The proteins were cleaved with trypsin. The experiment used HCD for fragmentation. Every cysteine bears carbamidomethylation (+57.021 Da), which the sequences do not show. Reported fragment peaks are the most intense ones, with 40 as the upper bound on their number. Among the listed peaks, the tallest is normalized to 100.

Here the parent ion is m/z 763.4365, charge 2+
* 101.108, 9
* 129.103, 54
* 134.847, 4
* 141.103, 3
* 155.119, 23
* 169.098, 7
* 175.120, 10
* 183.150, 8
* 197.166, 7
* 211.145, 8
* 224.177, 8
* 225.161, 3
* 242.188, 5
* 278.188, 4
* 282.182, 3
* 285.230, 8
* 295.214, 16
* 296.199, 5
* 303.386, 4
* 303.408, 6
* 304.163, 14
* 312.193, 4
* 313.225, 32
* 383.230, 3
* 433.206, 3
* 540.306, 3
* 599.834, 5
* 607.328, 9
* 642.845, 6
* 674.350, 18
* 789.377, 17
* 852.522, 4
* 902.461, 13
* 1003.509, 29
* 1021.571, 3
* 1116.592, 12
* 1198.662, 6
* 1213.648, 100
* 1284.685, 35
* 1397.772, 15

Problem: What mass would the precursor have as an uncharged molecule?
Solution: Neutral mass: 1524.858 Da; formula: (m/z − 1.00728) × 2.

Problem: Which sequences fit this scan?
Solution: KLAPLTIDQLEER, probability 99%

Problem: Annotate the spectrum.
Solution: 1213.648 [y10] | 1284.685 [y11] | 313.225 [b3] | 1003.509 [y8] | 674.350 [y5] | 789.377 [y6] | 295.214 [b3-H2O] | 1397.772 [y12] | 304.163 [y2] | 902.461 [y7] | 1116.592 [y9] | 175.120 [y1] | 101.108 [a1] | 607.328 [y10²⁺] | 224.177 [b2-H2O] | 211.145 [internal-PL] | 285.230 [a3] | 183.150 [internal-PL-CO] | 169.098 [internal-AP] | 642.845 [y11²⁺] | 242.188 [b2] | 296.199 [b3-NH3] | 312.193 [internal-PLT] | 852.522 [b8] | 433.206 [y3] | 282.182 [internal-LAP] | 383.230 [internal-APLT] | 141.103 [internal-AP-CO] | 225.161 [b2-NH3] | 540.306 [internal-PLTID]

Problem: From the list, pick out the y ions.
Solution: y1, y2, y3, y5, y6, y7, y8, y9, y10, y11 and y12.

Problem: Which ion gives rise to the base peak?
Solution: What appears at m/z 1213.648 is y10, namely the last 10 residues (PLTIDQLEER), charge 1+.

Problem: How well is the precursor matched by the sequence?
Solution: The error is +4.8 ppm relative to the theoretical m/z of 763.4329.

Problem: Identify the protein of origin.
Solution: Large ribosomal subunit protein mL40 (mRpL40, Q9VGP7), residues 96 to 108.